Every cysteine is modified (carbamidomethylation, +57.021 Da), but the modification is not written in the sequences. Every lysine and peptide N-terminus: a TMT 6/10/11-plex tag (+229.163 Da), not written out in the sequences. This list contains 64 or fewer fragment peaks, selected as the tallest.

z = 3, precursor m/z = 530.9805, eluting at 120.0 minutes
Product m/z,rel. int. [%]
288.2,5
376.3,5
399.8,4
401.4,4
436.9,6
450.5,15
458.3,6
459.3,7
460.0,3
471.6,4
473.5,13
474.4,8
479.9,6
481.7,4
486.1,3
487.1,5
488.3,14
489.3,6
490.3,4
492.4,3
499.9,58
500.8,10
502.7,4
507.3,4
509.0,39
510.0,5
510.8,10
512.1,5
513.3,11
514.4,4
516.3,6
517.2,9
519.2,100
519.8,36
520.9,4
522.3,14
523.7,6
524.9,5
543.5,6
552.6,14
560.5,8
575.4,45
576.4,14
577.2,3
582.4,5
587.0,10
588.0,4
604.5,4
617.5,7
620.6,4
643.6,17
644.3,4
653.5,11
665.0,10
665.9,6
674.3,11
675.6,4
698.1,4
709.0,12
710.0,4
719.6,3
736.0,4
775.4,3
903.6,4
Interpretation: SLTPSTTVSSILR
Conf.: 0.90
PTMs: only the fixed ones
Monoisotopic mass: 1589.9191 Da
Mass error: +0.3 ppm
Matched intensity: 43%
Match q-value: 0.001
Measured neutral mass: 1589.920 Da
Order not fixed by the main ion series: S1-T6
Annotated peaks:
y3: 401.4
y4: 488.3
y5: 575.4
y6: 674.3
y7: 775.4
b8++: 509.0
b9++: 552.6
b12++: 709.0
y9-H2O++: 473.5
b3-H2O: 513.3
b7-H2O++: 450.5
b8-H2O++: 499.9
b10-H2O++: 587.0
b11-H2O++: 643.6
y4 isotope: 489.3
b3-H2O isotope: 514.4
y5 isotope: 576.4

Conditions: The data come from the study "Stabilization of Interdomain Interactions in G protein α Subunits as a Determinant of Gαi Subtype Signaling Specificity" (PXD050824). Sample species: Homo sapiens. Proteolysis was carried out with trypsin. Mass spectrometer Orbitrap Fusion, fragmentation CID. Expect fragment mass errors of up to 0.5 m/z.